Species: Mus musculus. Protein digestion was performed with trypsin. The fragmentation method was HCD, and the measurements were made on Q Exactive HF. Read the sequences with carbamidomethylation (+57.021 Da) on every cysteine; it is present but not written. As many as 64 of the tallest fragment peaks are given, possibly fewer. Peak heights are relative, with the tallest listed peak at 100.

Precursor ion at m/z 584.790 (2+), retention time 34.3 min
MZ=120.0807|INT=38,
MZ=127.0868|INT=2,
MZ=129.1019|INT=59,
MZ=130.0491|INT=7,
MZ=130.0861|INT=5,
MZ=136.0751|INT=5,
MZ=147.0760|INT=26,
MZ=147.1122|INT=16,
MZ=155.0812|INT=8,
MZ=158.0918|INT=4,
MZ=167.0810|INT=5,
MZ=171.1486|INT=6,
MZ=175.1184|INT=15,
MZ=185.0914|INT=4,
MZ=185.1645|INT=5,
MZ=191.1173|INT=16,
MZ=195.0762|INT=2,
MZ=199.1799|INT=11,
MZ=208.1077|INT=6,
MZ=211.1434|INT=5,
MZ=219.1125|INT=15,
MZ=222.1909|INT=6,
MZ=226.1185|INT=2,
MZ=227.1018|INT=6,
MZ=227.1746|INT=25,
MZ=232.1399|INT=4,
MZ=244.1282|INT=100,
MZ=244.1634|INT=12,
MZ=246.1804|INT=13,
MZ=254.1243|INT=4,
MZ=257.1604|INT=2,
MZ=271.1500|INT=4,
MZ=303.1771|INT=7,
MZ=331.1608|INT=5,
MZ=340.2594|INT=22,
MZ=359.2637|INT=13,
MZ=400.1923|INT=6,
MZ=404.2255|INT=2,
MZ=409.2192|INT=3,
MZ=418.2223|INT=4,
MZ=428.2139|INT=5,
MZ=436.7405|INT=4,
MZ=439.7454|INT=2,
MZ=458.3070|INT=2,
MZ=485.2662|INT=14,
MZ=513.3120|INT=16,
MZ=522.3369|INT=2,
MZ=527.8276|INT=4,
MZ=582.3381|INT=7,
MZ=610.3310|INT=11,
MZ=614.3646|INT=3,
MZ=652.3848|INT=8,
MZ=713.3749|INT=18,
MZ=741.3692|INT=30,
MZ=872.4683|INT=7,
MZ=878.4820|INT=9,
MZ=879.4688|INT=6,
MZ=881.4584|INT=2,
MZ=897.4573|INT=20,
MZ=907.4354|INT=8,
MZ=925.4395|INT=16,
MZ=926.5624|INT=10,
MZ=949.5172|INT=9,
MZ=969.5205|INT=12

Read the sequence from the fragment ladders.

The precursor is at m/z 584.790, its charge is 2+, and its neutral mass is 1167.565 Da.

y ions, from the C-terminus, starting at water plus a proton (19.018):
y1 147.0760: +128.0582 = Q
y2 244.1282: +97.0522 = P
y3 331.1608: +87.0326 = S
y4 428.2139: +97.0531 = P
Between the last y ion and the whole peptide (MH+): 740.36 = a gap (residues unknown)

b ions, from the N-terminus, starting at a proton (1.007):
b2 271.1500: +270.1427 = possibly N + R
b3 400.1923: +129.0423 = E
b5 610.3310: +210.1387 = possibly L/I + P
b6 741.3692: +131.0382 = M

That gives <270.1427>E<210.1387>MPSPQ; these steps do not settle the rest.

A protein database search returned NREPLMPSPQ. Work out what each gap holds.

NR accounts for the 270.1427 gap (calc. 270.144).
PL accounts for the 210.1387 gap (calc. 210.137).
Calculated mass 1167.571 Da; observed 1167.565 Da.

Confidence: secure, 99%
Peak identities:
- 147.08: y1
- 244.13: y2
- 331.16: y3
- 428.21: y4
- 271.15: b2
- 400.19: b3
- 610.33: b5
- 741.37: b6
- 130.05: y1-NH3
- 226.12: y2-H2O
- 227.10: y2-NH3
- 254.12: b2-NH3
- 907.44: b8-H2O
- 582.34: a5
- 713.37: a6